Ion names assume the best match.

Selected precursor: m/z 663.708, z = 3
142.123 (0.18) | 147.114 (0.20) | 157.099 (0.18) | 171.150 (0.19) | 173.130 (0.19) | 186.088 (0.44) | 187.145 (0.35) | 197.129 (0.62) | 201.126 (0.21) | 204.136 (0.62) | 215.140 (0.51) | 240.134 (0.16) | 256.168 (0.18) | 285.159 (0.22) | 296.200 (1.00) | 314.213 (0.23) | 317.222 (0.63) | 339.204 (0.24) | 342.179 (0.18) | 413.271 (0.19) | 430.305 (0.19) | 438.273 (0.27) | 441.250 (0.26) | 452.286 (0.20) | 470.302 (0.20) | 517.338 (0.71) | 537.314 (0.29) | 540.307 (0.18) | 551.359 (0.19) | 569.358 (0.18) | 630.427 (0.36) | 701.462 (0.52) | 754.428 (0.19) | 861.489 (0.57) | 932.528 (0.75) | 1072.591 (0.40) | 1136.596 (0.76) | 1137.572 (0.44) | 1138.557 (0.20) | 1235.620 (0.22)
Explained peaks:
147.114	y1
157.099	int VG
173.130	int TV-CO
186.088	int GQ
187.145	a2
197.129	b2-H2O
201.126	int TV
204.136	y2
215.140	b2
256.168	int VVG
285.159	int VGQ
296.200	b3-H2O
314.213	b3
317.222	y3
342.179	int GVGQ
413.271	b4
430.305	y4
452.286	b5-H2O
470.302	b5
517.338	y5
551.359	b6-H2O
630.427	y6
701.462	y7
861.489	y8
932.528	y9
1072.591	y11-CH4SO
1136.596	y11
Leading candidate: ITVVGVGQVGM(ox)AC(cam)AISILGK
P(correct): 99%
Modified residues: oxidation on M11 and carbamidomethylation on C13 | Molecular formula: C86H153N23O26S2 | Protein: L-lactate dehydrogenase B chain (LDHB, P07195) | Location: 24-43 | Neutral mass: 1988.102 Da | Residues the ladder does not order: I1-T2, V6-V9, G10-M11

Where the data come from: The sample was obtained from Homo sapiens. Conditions of this sample: material: kidney biopsy, formalin-fixed paraffin-embedded; clinical group: focal segmental glomerulosclerosis (children). Cleavage enzyme: trypsin. Mass spectrometer Q Exactive HF, fragmentation HCD.